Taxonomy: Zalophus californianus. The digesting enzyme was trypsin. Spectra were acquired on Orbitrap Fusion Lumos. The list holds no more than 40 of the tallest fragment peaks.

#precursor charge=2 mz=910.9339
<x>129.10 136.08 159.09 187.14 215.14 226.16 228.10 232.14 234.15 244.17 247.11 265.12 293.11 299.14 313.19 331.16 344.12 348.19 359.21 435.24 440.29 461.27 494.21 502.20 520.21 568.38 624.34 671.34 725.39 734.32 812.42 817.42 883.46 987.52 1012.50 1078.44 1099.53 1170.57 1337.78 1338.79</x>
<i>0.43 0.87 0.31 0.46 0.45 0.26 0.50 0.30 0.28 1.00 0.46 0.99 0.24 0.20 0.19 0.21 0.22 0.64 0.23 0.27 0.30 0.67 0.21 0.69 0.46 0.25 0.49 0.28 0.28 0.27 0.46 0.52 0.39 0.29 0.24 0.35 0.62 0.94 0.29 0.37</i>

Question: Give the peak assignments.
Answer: 234.15 = y2 +SK; 348.19 = y3 +N; 461.27 = y4 +L; 624.34 = y5 +Y; 725.39 = y6 +T; 812.42 = y7 +S; 883.46 = y8 +A; 1012.50 = y9 +E; 1099.53 = y10 +S; 1170.57 = y11 +A; 293.11 = b2 +EY; 129.10 = y1-18; 331.16 = y3-17; 520.21 = b5-18; 265.12 = a2; 187.14 = internal TI-28; 215.14 = internal TI; 136.08 = immonium Y

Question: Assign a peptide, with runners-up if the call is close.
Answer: EYSGTIASEASTYLNSK
P(correct): 0.99
Close rivals: none in contention

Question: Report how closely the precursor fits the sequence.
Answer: The calculated m/z comes out at 910.9311, for an error of +3.1 ppm.